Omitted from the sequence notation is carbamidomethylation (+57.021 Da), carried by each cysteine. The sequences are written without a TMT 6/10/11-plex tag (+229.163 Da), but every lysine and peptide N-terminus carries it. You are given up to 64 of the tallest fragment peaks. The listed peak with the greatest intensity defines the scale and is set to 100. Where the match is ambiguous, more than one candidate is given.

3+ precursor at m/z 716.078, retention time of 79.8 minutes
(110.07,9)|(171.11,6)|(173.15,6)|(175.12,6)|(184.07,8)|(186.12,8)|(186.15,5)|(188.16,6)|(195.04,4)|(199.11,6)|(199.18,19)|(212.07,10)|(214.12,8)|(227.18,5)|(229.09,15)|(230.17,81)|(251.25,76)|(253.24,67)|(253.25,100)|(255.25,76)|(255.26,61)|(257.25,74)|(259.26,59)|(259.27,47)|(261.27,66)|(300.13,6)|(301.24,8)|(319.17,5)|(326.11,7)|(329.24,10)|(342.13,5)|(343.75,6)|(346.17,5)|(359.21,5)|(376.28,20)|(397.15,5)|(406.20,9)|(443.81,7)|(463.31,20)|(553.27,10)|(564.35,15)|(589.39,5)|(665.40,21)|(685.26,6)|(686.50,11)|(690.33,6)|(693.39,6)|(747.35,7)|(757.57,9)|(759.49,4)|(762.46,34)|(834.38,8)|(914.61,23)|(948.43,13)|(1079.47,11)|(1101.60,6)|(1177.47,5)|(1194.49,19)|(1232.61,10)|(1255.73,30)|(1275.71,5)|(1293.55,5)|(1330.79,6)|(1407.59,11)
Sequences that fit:
#1 VKVEPEDEPTTSK [99%]
Modified residues: only the fixed ones
Molecular formula: C86[13C]12H163N18[15N]3O31
Bonds covered: 9 of 12
From protein: Poly [ADP-ribose] polymerase (MGAL_10B064142, A0A8B6HEG2)
Location: 202-214
Observed mass: 2145.212 Da
Fragment matches:
mz,ion
230.17,tag ion
762.46,y5
1255.73,b7
914.61,b4
665.40,y4
463.31,y2
376.28,y1
564.35,y3
686.50,b2
329.24,b1
757.57,a3
301.24,a1
343.75,b2 2+

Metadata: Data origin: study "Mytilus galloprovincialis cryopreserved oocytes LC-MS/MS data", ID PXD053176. Sample: Mytilus galloprovincialis. Experimental condition: material: oocytes; multiplexed conditions: seawater control, DMSO 1.5 M, ethylene glycol 1.5 M, each cryoprotectant with flash freezing or monitored slow freezing; fraction: 3. The protease used was trypsin. Note that the instrument was LTQ Orbitrap Elite.